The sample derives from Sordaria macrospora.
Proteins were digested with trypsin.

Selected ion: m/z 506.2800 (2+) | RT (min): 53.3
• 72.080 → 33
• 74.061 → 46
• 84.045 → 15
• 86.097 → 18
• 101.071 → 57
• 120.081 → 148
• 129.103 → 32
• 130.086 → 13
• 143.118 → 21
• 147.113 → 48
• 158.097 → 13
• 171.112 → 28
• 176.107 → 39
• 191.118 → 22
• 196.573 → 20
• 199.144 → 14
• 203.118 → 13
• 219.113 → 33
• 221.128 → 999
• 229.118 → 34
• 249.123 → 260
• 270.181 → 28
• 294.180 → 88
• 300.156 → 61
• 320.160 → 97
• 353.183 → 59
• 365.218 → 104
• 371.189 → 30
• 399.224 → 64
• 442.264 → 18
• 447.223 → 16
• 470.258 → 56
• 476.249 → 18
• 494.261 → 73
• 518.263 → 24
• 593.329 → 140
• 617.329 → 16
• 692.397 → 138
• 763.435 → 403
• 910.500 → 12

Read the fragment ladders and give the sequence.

The precursor sits at m/z 506.2800 with charge 2+, so the neutral mass is 1010.545 Da.

y ladder from the C-terminus, baseline water + proton = 19.018:
y1 147.113: +128.095 = K
y2 294.180: +147.067 = F
y3 365.218: +71.038 = A
y4 494.261: +129.043 = E
y5 593.329: +99.068 = V
y6 692.397: +99.068 = V
y7 763.435: +71.038 = A
y8 910.500: +147.065 = F
Last y ion to whole peptide (MH+): 101.05 = T

b ions in order from the N-terminus, measured from a proton (1.007):
b2 249.123: +248.116 = possibly F + T
b3 320.160: +71.037 = A

It matches TFAVVEAFK, which is 1010.544 Da by calculation.

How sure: very strong
Marked peaks: 72.08 = imm(V) | 74.06 = a1 | 84.05 = imm(E-H2O) | 120.08 = imm(F) | 129.10 = y1-H2O | 130.09 = y1-NH3 | 143.12 = int(AV-CO) | 147.11 = y1 | 171.11 = int(AV) | 191.12 = int(FA-CO) | 199.14 = int(VV) | 219.11 = int(FA) | 221.13 = a2 | 229.12 = int(VE) | 249.12 = b2 | 270.18 = int(AVV) | 294.18 = y2 | 300.16 = int(VEA) | 320.16 = b3 | 365.22 = y3 | 399.22 = int(AVVE) | 447.22 = int(VEAF) | 476.25 = y4-H2O | 494.26 = y4 | 593.33 = y5 | 692.40 = y6 | 763.44 = y7 | 910.50 = y8